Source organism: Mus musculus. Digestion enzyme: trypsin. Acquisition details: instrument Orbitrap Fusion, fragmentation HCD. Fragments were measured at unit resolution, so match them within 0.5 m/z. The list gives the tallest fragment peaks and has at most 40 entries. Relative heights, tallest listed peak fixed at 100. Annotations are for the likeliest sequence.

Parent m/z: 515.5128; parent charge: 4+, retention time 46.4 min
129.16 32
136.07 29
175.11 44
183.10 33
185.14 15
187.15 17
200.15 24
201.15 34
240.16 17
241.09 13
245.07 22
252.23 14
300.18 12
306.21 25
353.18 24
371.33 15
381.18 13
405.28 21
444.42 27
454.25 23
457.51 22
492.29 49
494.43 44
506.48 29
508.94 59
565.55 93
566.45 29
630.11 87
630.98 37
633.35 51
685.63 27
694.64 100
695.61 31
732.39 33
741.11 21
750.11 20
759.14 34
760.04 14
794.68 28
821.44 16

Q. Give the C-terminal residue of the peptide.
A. K = lysine.

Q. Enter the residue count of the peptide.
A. It contains 17 residues.

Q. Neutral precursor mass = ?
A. 2058.022 Da = 4 × (m/z − 1.00728).

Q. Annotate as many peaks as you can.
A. 129.16 [y(1)-H2O] | 200.15 [a(2)] | 252.23 [y(4)++] | 444.42 [y(7)++] | 454.25 [b(4)-H2O] | 506.48 [y(12)+++] | 508.94 [y(8)++] | 565.55 [y(9)++] | 630.11 [y(10)++] | 694.64 [y(11)++] | 750.11 [y(12)-H2O++] | 759.14 [y(12)++] | 794.68 [y(13)++]

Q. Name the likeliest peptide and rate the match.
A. QVDEAEEEIERLDSLRK
P(correct): 99%